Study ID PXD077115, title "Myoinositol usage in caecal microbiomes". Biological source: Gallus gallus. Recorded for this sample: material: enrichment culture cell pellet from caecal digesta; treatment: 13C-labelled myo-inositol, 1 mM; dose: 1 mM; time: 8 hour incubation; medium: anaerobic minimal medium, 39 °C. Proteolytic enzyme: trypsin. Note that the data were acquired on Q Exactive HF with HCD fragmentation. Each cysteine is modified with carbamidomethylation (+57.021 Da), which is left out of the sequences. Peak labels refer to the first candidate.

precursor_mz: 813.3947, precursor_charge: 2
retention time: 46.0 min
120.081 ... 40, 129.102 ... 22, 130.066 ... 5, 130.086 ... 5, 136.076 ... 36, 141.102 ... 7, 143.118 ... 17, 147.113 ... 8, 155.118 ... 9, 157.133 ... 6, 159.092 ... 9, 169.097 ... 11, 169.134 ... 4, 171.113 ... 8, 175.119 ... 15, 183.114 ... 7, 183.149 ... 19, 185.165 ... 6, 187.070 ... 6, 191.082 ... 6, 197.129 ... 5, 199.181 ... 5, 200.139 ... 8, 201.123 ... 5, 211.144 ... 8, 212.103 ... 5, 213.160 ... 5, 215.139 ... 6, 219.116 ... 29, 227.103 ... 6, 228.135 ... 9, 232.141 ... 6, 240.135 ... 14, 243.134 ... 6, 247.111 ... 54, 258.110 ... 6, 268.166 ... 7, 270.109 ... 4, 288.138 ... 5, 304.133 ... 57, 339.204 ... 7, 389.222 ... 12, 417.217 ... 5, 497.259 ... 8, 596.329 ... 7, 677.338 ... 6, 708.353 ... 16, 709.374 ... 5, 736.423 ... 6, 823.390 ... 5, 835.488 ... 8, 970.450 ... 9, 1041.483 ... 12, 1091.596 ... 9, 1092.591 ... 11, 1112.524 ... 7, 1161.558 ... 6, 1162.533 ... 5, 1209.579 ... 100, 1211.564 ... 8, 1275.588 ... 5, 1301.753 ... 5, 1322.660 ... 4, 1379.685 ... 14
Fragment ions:
immonium F: 120.08
internal PA-CO: 141.10
internal GL-CO: 143.12
internal PA: 169.10
internal GL: 171.11
y1: 175.12
b2-CH4SO: 183.11
internal LP-CO: 183.15
internal LT-H2O: 197.13
internal LP: 211.14
internal LT: 215.14
a2: 219.12
y2: 232.14
b3-CH4SO: 240.14
b2: 247.11
internal GLP: 268.17
b3: 304.13
internal GLPA: 339.20
a4: 389.22
b4: 417.22
y6: 708.35
y8: 970.45
y9: 1041.48
y10: 1112.52
y11: 1209.58
b12-H2O: 1275.59
y12: 1322.66
y13: 1379.69
Assignment: M(ox)VGLPAAFDMMLTGR 99%
Chemical formula: C70H116N18O20S3
Calculated monoisotopic mass: 1624.7775 Da
Mass error: -1.7 ppm
Share of listed intensity explained: 65%
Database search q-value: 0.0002